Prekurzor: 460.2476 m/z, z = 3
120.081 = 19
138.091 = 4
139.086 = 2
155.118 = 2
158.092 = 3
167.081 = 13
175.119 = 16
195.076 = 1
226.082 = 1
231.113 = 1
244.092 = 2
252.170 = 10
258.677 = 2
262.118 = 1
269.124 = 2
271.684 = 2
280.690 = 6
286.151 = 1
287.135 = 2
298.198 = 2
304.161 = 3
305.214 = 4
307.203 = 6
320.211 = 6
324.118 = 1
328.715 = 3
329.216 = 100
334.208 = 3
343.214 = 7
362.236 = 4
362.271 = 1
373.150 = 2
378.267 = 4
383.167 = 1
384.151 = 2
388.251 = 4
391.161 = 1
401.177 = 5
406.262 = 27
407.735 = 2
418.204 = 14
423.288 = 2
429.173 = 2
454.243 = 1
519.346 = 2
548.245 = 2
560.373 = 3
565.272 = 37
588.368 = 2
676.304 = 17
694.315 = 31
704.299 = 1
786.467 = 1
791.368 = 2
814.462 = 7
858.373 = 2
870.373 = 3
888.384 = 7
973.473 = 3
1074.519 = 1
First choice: (+304.21)-TLS(-18.01)PEFNER
Certainty: very likely
Close rivals: none
Formula: C55[13C]7H96N14[15N]2O19
Calculated monoisotopic mass: 1377.7213 Da
Cleavages seen: 8 of 8
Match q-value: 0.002
Precursor neutral mass: 1377.721 Da
Interpreted peaks:
120.081 = 19 imm F
138.091 = 4 none
139.086 = 2 int. S(-18.01)P-CO
155.118 = 2 none
158.092 = 3 y1-NH3
167.081 = 13 int. S(-18.01)P
175.119 = 16 y1
195.076 = 1 none
226.082 = 1 int. NE-H2O
231.113 = 1 none
244.092 = 2 int. NE
252.170 = 10 none
258.677 = 2 none
262.118 = 1 int. FN
269.124 = 2 none
271.684 = 2 none
280.690 = 6 none
286.151 = 1 y2-H2O
287.135 = 2 y2-NH3
298.198 = 2 none
304.161 = 3 y2
305.214 = 4 tag ion
307.203 = 6 none
320.211 = 6 none
324.118 = 1 none
328.715 = 3 none
329.216 = 100 none
334.208 = 3 none
343.214 = 7 none
362.236 = 4 none
362.271 = 1 none
373.150 = 2 int. EFN-H2O
378.267 = 4 a1
383.167 = 1 none
384.151 = 2 none
388.251 = 4 none
391.161 = 1 int. EFN
401.177 = 5 y3-NH3
406.262 = 27 b1
407.735 = 2 none
418.204 = 14 y3
423.288 = 2 none
429.173 = 2 none
454.243 = 1 precursor-H2O+++
519.346 = 2 b2
548.245 = 2 y4-NH3
560.373 = 3 a3
565.272 = 37 y4
588.368 = 2 b3
676.304 = 17 y5-H2O
694.315 = 31 y5
704.299 = 1 none
786.467 = 1 a5
791.368 = 2 y6
814.462 = 7 b5
858.373 = 2 none
870.373 = 3 none
888.384 = 7 none
973.473 = 3 y8
1074.519 = 1 none

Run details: The sample material stems from Homo sapiens. The sample: run type: fraction series; extract: Fe-NTA phosphopeptide enrichment; fraction: 19. Protein cleavage by trypsin. Precursors were fragmented using HCD; instrument: Orbitrap Ascend.